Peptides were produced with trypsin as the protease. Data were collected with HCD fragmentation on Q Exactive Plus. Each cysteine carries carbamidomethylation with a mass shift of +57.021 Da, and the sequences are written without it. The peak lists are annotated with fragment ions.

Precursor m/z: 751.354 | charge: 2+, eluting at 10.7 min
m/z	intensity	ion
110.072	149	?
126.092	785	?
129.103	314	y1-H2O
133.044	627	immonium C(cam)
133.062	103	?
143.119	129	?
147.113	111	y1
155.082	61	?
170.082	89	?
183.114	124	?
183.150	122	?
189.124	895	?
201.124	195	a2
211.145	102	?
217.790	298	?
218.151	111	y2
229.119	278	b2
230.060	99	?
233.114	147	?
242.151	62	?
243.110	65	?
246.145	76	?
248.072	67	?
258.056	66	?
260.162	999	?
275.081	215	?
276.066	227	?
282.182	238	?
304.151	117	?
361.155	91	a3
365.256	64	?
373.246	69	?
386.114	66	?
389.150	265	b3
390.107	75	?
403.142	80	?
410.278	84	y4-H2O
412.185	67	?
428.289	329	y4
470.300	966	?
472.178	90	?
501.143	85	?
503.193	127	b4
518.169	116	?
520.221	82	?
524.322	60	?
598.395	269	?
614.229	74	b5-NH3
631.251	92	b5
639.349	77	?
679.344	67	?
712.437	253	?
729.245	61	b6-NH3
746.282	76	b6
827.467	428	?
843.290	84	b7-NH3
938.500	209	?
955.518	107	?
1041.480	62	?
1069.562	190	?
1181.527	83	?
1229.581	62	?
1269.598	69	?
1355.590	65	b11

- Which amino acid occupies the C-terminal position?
  Residue: lysine (K).

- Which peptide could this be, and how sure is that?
  LDCNQDNK[Malonyl]PLAK [confident, 99%]

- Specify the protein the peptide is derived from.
  Thioredoxin F, chloroplastic (Os01g0913000_1, A0A3L6DP13), residues 147 to 158 (other genes whose proteins hold it: 5).

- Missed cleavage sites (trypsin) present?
  No.

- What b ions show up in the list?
  b2, b3, b4, b5, b6 and b11.

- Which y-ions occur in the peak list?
  y1, y2 and y4.